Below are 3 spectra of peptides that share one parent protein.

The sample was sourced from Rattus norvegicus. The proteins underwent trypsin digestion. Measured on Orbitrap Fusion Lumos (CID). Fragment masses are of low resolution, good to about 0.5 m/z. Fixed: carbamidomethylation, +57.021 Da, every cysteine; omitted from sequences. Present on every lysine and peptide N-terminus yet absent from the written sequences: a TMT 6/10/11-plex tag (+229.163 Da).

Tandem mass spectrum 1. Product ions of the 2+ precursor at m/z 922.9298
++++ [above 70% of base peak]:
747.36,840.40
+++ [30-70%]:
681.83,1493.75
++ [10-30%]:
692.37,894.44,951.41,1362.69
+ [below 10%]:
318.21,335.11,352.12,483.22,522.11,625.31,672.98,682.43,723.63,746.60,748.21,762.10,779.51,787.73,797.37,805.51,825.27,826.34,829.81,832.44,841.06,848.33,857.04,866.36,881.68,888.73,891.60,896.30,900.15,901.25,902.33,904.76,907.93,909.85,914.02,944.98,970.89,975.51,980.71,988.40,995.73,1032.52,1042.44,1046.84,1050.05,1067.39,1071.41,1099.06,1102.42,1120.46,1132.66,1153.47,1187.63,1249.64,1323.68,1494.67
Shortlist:
- EYGISDPEEIMWF (99%)
Explained peaks: y2-NH3 = 335.11; y2 = 352.12; y3 = 483.22; b4 = 692.37; b5 = 779.51; b6 = 894.44; prec-H2O++ = 914.02; y7 = 951.41; b8 = 1120.46; y9 = 1153.47; b9 = 1249.64; y11 = 1323.68; b10 = 1362.69; b11 = 1493.75; b11 isotope = 1494.67

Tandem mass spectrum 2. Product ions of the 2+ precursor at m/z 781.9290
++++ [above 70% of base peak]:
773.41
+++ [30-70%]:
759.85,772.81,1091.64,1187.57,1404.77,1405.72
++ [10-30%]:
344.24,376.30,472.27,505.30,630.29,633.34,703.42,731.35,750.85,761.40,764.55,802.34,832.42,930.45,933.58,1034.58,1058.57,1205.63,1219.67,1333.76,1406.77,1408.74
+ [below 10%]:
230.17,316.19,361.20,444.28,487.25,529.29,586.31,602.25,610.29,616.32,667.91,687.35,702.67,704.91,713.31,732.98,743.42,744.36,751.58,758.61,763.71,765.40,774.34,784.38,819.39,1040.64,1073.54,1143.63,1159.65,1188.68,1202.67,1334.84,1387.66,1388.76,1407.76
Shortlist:
- NQGTTAQQEK (99%)
Explained peaks: a1 = 316.19; b1 = 344.24; y1 = 376.30; a2 = 444.28; b2 = 472.27; y2-H2O = 487.25; y2 = 505.30; b3 = 529.29; a4 = 602.25; y9++ = 610.29; y3-NH3 = 616.32; b4 = 630.29; y3 = 633.34; a5 = 703.42; b5-H2O = 713.31; b5 = 731.35; y4-H2O = 743.42; y4-NH3 = 744.36; y4 = 761.40; prec-H2O++ = 772.81; b6-H2O = 784.38; b6 = 802.34; y5 = 832.42; b7 = 930.45; y6 = 933.58; y7 = 1034.58; b8-H2O = 1040.64; b8 = 1058.57; y8-H2O = 1073.54; y8 = 1091.64; a9 = 1159.65; b9 = 1187.57; b9 isotope = 1188.68; y9-NH3 = 1202.67; y9 = 1219.67

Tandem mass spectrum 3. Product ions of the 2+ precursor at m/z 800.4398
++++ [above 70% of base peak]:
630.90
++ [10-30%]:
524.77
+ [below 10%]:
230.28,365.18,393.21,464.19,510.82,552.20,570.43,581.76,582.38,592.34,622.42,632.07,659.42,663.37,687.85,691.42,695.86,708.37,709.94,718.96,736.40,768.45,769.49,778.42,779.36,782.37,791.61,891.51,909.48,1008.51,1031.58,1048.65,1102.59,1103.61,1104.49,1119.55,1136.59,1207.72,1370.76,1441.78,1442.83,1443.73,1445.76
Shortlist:
- YAQVKPDGTY (99%)
Explained peaks: a1 = 365.18; b1 = 393.21; b2 = 464.19; b5++ = 524.77; y5 = 552.20; b3 = 592.34; b7++ = 630.90; b8++ = 659.42; b4 = 691.42; b9++ = 709.94; prec-H2O++ = 791.61; y6-H2O = 891.51; y6 = 909.48; y7 = 1008.51; b5-NH3 = 1031.58; b5 = 1048.65; y8 = 1136.59; y9 = 1207.72

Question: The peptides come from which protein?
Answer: Peroxisomal acyl-coenzyme A oxidase 1 (Acox1, P07872).

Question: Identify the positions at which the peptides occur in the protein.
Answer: EYGISDPEEIMWF (76-88), NQGTTAQQEK (113-122), YAQVKPDGTY (256-265).

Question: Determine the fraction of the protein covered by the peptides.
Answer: The peptides include 33 of the 661 residues of the protein (5%).